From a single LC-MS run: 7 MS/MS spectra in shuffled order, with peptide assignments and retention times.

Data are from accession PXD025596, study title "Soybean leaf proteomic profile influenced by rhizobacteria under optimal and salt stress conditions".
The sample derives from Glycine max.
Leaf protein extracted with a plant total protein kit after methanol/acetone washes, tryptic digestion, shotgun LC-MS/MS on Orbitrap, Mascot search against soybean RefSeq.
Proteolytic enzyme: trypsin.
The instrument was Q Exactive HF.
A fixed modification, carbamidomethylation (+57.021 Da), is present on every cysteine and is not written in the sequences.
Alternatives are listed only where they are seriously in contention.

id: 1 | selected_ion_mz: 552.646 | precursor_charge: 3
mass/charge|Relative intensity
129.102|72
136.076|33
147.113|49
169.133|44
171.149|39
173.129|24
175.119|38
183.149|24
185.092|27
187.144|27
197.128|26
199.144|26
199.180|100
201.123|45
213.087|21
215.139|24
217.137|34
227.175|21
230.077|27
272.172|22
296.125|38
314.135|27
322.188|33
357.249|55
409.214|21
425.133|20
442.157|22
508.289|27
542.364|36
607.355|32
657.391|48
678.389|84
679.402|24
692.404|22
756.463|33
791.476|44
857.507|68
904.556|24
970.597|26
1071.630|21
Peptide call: ILDNETITVDGKPIK 0.99
Peak annotations: y1 +K = 147.113, y3 +PI = 357.249, y5 +GK = 542.364, y6 +D = 657.391, y7 +V = 756.463, y8 +T = 857.507, y9 +I = 970.597, y10 +T = 1071.630, b2 +IL = 227.175, y1-H2O = 129.102, a2 = 199.180
RT: 81.8 min

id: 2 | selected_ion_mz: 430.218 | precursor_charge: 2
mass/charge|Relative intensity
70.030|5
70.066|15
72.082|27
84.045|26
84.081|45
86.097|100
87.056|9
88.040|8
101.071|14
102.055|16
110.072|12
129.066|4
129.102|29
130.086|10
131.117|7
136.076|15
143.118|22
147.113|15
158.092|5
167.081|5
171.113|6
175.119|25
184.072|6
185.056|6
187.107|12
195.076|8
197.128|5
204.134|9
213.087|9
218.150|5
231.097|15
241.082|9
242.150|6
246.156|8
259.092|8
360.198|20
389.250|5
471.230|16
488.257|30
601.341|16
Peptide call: EEIQNAR 0.99
Peak annotations: y1 +R = 175.119, y2 +A = 246.156, y3 +N = 360.198, y4 +Q = 488.257, y5 +I = 601.341, b2 +EE = 259.092, y1-NH3 = 158.092, y4-NH3 = 471.230, b2-H2O = 241.082, a1 = 102.055, a2 = 231.097, internal-IQ = 242.150, imm E-H2O = 84.045, imm L/I = 86.097, imm N = 87.056, imm Q = 101.071
RT: 32.7 min

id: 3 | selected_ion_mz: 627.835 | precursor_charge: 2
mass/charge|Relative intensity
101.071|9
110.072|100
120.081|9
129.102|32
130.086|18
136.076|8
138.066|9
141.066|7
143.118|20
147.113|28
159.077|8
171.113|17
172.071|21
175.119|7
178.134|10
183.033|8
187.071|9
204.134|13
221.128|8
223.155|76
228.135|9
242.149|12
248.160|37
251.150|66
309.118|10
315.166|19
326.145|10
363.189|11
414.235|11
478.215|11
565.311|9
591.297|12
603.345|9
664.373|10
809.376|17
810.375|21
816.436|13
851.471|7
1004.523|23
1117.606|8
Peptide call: HLSVQVIDDTK 0.99
Peak annotations: y1 +K = 147.113, y2 +T = 248.160, y3 +D = 363.189, y4 +D = 478.215, y5 +I = 591.297, y9 = 1004.523, y10 +L = 1117.606, b2 +HL = 251.150, b5 +SVQ = 565.311, b6 +V = 664.373, y1-H2O = 129.102, y1-NH3 = 130.086, a2 = 223.155, internal-VQ = 228.135, internal-SVQ = 315.166, internal-SVQV = 414.235, imm Q = 101.071, imm H = 110.072
RT: 65.7 min

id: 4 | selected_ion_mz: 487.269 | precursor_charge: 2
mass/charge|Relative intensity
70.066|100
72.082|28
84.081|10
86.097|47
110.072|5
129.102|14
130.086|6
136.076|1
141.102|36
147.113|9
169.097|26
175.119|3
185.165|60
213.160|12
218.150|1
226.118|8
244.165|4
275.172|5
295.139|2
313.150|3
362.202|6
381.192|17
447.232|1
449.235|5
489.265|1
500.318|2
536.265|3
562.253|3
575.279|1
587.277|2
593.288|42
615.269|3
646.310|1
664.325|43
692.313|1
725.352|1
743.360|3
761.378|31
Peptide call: VIPAGSSSGAK 0.99
Peak annotations: y1 +K = 147.113, y2 +A = 218.150, y3 +G = 275.172, y4 +S = 362.202, y5 +S = 449.235, y6 +S = 536.265, y7 +G = 593.288, y8 +A = 664.325, y9 +P = 761.378, y9++ = 381.192, b2 +VI = 213.160, y1-H2O = 129.102, y1-NH3 = 130.086, y7-H2O = 575.279, y8-H2O = 646.310, y9-H2O = 743.360, a2 = 185.165, internal-PA-CO = 141.102, internal-PA = 169.097, internal-PAG = 226.118, internal-PAGS = 313.150, imm P = 70.066, imm V = 72.082, imm K-NH3 = 84.081, imm L/I = 86.097
RT: 33.7 min

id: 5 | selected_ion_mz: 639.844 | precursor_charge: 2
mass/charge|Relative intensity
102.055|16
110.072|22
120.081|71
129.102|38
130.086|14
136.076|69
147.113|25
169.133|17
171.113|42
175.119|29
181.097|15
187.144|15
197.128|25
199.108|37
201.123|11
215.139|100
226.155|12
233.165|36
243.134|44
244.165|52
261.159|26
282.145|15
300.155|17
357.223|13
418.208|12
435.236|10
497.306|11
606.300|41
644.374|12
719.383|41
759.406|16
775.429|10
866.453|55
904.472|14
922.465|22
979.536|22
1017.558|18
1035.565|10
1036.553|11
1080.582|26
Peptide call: TPTLFLGNPYR 0.99
Peak annotations: y1 +R = 175.119, y3 +PY = 435.236, y5 +GN = 606.300, y6 +L = 719.383, y7 +F = 866.453, y8 +L = 979.536, y9 +T = 1080.582, b2 +TP = 199.108, b3 +T = 300.155, y3-NH3 = 418.208, b2-H2O = 181.097, b3-H2O = 282.145, a2 = 171.113, internal-TL-CO = 187.144, internal-TL-H2O = 197.128, internal-TL = 215.139, internal-LF-CO = 233.165, internal-LF = 261.159, imm F = 120.081, imm Y = 136.076
RT: 97.3 min

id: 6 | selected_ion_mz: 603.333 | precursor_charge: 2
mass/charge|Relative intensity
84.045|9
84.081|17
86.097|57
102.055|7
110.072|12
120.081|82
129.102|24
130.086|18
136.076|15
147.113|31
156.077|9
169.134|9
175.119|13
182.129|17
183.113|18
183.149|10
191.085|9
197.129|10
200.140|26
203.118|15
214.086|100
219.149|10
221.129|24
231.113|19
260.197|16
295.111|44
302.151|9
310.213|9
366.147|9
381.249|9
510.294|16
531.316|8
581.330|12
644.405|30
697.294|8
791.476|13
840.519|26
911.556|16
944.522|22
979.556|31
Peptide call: FM[Oxidation]APVLAEIAK 0.99
Peak annotations: y1 +K = 147.113, y5 = 531.316, y8 +PVL = 840.519, y9 +A = 911.556, b2 +FM[Oxidation] = 295.111, b3 +A = 366.147, y1-H2O = 129.102, y1-NH3 = 130.086, y2-H2O = 200.140, b2-CH4SO = 231.113, b3-CH4SO = 302.151, internal-PVL = 310.213, internal-APVL = 381.249, internal-PVLAE = 510.294, imm E-H2O = 84.045, imm K-NH3 = 84.081, imm L/I = 86.097, imm E = 102.055, imm F = 120.081
RT: 101.1 min

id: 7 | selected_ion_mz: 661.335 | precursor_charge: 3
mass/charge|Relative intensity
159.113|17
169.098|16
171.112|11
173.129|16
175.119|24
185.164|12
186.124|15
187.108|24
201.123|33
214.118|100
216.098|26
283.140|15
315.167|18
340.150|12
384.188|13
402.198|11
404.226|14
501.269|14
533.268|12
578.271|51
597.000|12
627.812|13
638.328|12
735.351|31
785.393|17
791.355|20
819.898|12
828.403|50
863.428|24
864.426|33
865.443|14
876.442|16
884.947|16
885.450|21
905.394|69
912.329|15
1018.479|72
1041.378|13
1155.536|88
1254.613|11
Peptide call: GGVLSVTNVHLNEEETQR 0.99
Peak annotations: y1 +R = 175.119, y3 +TQ = 404.226, y4 +E = 533.268, y6 +EE = 791.355, y7 +N = 905.394, y8 +L = 1018.479, y9 +H = 1155.536, y9++ = 578.271, y10 +V = 1254.613, y10++ = 627.812, y12++ +TN = 735.351, y14++ +SV = 828.403, y15++ +L = 884.947, b3 +GGV = 214.118, y14-NH3++ = 819.898, y15-NH3++ = 876.442, a3 = 186.124, internal-SV-CO = 159.113, internal-SV-H2O = 169.098, internal-LS-CO = 173.129, internal-SV = 187.108, internal-LS = 201.123, internal-TN = 216.098, internal-VTN = 315.167, internal-SVTN = 402.198, y15++ isotope = 885.450
RT: 85.3 min